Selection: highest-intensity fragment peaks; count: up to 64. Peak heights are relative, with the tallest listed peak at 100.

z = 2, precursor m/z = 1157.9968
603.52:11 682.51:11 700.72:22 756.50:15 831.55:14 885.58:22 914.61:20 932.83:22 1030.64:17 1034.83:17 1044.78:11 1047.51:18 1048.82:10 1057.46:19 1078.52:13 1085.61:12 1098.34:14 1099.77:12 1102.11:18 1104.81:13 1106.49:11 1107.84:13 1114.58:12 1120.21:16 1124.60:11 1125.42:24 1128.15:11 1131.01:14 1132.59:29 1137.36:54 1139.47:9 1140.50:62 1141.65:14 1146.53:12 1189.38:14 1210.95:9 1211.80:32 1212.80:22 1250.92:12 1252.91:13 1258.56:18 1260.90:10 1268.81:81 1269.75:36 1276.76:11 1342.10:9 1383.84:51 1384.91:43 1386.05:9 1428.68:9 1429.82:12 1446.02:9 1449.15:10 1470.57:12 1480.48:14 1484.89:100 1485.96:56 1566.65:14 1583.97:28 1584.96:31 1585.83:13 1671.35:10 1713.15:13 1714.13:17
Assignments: 603.52 = b6; 682.51 = y5-NH3; 756.50 = y6; 831.55 = b8; 885.58 = y7; 914.61 = b9-H2O; 932.83 = b9; 1104.81 = b11; 1114.58 = y9; 1211.80 = y10; 1212.80 = y10 isotope; 1268.81 = y11; 1269.75 = y11 isotope; 1383.84 = y12; 1384.91 = y12 isotope; 1484.89 = y13; 1485.96 = y13 isotope; 1583.97 = y14; 1584.96 = y14 isotope
Candidate peptides:
  AMSAEIEVTDGPNDEGEM[+15.9949]FTR, probability 0.90
Molecular formula: C94H147N25O39S2; Intensity explained: 47%; Bond coverage: 9 of 20; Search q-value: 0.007; Precursor neutral mass: 2313.979 Da; Order taken from the database: A1-I6, N13-D14, G16-R21

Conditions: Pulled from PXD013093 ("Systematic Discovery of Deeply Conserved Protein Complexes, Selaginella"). In terms of species, the sample is from Selaginella moellendorffii. Experimental condition: run type: fraction series; material: green tissue; extract: native protein extract, size exclusion chromatography; fraction: SEC fraction 04. For digestion, trypsin was used. Instrument: Orbitrap Fusion Lumos. Fragment masses are of low resolution, good to about 0.5 m/z.